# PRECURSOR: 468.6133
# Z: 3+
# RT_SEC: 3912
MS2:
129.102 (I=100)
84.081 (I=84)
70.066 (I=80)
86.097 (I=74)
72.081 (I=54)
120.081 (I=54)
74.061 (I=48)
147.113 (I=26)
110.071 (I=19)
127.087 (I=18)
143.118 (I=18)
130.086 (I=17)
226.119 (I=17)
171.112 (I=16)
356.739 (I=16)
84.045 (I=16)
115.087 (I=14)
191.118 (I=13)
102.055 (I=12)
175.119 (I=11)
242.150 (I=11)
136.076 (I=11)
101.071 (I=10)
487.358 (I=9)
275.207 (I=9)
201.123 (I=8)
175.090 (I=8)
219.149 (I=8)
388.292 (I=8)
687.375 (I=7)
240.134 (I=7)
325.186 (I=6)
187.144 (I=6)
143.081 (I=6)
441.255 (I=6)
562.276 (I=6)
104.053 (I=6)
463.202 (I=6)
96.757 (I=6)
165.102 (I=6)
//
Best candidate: KFVESTPQVIKK
Probability: 90%
Not ruled out: none in contention
Elemental formula: C65H110N16O18
Theoretical neutral mass: 1402.8184 Da
Mass error: -0.2 ppm
Intensity explained: 74%
Bond coverage: 5 of 11
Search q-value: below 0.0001
Residues the ladder does not order: K1-T6, P7-Q8
Assigned peaks:
147.113 → y(1)
74.061 → y(1)^2
275.207 → y(2)
388.292 → y(3)
487.358 → y(4)
356.739 → y(6)^2
129.102 → y(1)-H2O
130.086 → y(1)-NH3
226.119 → internal PQ
325.186 → internal PQV
70.066 → imm P
72.081 → imm V
84.045 → imm E-H2O
84.081 → imm K-NH3
86.097 → imm L/I
101.071 → imm Q
102.055 → imm E
120.081 → imm F

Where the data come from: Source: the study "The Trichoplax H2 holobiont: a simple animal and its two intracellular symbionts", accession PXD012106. Organism of origin: Trichoplax sp. H2. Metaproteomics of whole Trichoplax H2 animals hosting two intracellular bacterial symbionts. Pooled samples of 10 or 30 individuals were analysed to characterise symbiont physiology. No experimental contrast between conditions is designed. Sample details: material: whole animals. Enzymatic digestion was performed using trypsin. Setup: Q Exactive, HCD.